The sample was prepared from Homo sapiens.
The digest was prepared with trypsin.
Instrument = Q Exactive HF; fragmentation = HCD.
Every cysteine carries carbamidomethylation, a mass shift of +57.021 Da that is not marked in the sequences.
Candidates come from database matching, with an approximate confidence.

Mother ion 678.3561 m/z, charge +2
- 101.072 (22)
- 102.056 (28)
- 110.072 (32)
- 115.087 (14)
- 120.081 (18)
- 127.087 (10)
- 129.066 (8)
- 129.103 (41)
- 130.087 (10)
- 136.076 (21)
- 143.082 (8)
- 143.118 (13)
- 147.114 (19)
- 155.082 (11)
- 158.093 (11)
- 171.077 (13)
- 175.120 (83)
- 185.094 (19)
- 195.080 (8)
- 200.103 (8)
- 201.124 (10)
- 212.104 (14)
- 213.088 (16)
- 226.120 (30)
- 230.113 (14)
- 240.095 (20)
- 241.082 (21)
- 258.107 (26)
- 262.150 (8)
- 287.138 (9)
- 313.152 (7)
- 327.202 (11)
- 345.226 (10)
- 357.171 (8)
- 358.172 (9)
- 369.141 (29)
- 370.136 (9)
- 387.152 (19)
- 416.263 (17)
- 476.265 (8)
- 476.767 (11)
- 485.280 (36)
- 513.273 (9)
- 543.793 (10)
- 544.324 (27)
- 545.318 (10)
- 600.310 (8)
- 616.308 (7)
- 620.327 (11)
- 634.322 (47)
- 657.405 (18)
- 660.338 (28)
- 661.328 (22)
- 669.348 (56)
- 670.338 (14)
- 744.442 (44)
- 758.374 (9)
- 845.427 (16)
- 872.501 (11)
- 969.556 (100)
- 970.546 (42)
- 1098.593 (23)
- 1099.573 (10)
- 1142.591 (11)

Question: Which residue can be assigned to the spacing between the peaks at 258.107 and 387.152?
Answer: The residue mass of glutamate (E) is 129.043, which matches the gap of 129.045.

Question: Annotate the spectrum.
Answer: 175.120: y1, 345.226: y3, 416.263: y4, 544.324: y5, 657.405: y6, 744.442: y7, 872.501: y8, 969.556: y9, 485.280: y9²⁺, 1098.593: y10, 258.107: b2, 387.152: b3, 158.093: y1-NH3, 476.767: y9-NH3²⁺, 240.095: b2-H2O, 241.082: b2-NH3, 369.141: b3-H2O, 101.072: a1, 230.113: a2, 669.348: p-H2O²⁺, 115.087: int(AA-CO), 143.082: int(AA), 200.103: int(QA), 201.124: int(SL), 226.120: int(PQ), 313.152: int(PQS), 102.056: immonium E

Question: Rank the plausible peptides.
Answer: {"QEEPQSLQAAVR": "confident"}

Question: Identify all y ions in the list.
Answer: y1, y3, y4, y5, y6, y7, y8, y9 and y10.

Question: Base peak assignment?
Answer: What appears at m/z 969.556 is y9, namely the last 9 residues (PQSLQAAVR), charge 1+.

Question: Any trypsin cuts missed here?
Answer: No, none.

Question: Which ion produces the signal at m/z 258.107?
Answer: The ion b2 accounts for m/z 258.107: the first 2 residues (QE), charge 1+.